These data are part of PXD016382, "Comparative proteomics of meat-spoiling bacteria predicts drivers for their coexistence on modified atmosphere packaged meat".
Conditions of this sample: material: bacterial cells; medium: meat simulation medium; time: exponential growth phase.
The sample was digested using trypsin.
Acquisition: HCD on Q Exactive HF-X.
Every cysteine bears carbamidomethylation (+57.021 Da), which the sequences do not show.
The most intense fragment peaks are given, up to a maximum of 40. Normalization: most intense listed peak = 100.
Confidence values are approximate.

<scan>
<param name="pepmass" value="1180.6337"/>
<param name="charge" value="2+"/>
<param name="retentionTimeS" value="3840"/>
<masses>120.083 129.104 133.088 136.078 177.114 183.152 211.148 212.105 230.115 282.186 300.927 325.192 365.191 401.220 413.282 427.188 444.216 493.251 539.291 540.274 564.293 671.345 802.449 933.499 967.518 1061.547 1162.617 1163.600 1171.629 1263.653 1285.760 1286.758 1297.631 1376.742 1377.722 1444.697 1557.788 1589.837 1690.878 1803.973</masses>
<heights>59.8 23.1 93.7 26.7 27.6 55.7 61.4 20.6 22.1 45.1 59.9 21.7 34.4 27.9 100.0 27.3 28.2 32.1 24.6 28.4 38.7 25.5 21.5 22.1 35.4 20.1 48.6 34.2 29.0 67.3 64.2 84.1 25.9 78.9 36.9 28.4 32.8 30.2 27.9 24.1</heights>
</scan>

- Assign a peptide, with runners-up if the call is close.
  QTVDILTNVLTTQQQLAQSMK, probability 90%

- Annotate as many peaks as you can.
  129.104 -> y1-H2O | 212.105 -> b2-H2O | 230.115 -> b2 | 365.191 -> y3 | 427.188 -> b4-NH3 | 444.216 -> b4 | 493.251 -> y4 | 539.291 -> b5-H2O | 540.274 -> b5-NH3 | 564.293 -> y5 | 933.499 -> y8 | 967.518 -> b9-NH3 | 1061.547 -> y9 | 1162.617 -> y10 | 1171.629 -> precursor-H2O++ | 1263.653 -> y11 | 1376.742 -> y12 | 1589.837 -> y14 | 1690.878 -> y15 | 1803.973 -> y16

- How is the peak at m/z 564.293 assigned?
  The peak at m/z 564.293 is assigned to y5, which represents the last 5 residues (AQSMK), charge 1+.